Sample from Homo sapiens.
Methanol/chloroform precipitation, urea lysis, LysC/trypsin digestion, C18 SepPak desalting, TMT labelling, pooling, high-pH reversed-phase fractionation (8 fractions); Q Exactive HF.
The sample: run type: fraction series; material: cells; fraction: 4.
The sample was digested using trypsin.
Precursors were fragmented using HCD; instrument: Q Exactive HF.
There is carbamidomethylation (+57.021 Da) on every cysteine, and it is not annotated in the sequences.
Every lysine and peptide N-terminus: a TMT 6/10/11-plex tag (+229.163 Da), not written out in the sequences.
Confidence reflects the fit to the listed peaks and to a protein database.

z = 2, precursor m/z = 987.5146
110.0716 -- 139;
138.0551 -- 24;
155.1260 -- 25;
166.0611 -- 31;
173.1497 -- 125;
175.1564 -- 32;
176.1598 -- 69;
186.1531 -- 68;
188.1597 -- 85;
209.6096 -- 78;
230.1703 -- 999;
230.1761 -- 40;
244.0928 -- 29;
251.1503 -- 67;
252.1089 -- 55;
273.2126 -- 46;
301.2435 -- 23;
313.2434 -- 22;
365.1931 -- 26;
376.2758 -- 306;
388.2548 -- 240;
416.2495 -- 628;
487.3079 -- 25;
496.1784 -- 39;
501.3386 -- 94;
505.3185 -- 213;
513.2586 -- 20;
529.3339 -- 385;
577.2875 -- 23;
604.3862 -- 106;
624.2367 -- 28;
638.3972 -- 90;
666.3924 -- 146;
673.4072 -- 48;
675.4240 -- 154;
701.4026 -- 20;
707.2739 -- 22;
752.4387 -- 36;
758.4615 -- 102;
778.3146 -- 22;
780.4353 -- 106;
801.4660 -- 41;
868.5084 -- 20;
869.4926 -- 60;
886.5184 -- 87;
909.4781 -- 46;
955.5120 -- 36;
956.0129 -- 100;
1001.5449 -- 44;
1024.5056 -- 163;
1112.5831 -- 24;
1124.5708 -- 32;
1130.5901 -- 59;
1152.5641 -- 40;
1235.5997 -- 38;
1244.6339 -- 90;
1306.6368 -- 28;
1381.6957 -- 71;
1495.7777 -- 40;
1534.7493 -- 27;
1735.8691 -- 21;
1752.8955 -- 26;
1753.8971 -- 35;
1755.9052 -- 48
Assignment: WLHNEDQM(+15.99)AVEK
Estimated confidence: 99%
Formula: C81[13C]8H138N20[15N]2O26S; Calculated monoisotopic mass: 1973.0082 Da; Precursor mass error: +3.2 ppm; Matched intensity: 79%; Cleavages seen: 11 of 11; Protein match: Transaldolase (TALDO1, P37837); Residues whose order the peaks leave open: none
Fragment ions: {"110.0716": "imm(H)", "230.1703": "intact tag", "244.0928": "NE internal", "251.1503": "LH internal", "252.1089": "HN internal", "365.1931": "LHN internal", "376.2758": "y1+", "388.2548": "a1+", "416.2495": "b1+", "487.3079": "y2-H2O+", "496.1784": "HNED internal", "501.3386": "a2+", "505.3185": "y2+", "529.3339": "b2+", "604.3862": "y3+", "638.3972": "a3+", "666.3924": "b3+", "675.4240": "y4+", "752.4387": "a4+", "758.4615": "y5-CH4SO+", "780.4353": "b4+", "886.5184": "y6-CH4SO+", "909.4781": "b5+", "955.5120": "parent-CH4SO++", "1001.5449": "y7-CH4SO+", "1024.5056": "b6+", "1124.5708": "a7+", "1130.5901": "y8-CH4SO+", "1152.5641": "b7+", "1235.5997": "b8-CH4SO+", "1244.6339": "y9-CH4SO+", "1306.6368": "b9-CH4SO+", "1381.6957": "y10-CH4SO+", "1534.7493": "b11-CH4SO+"}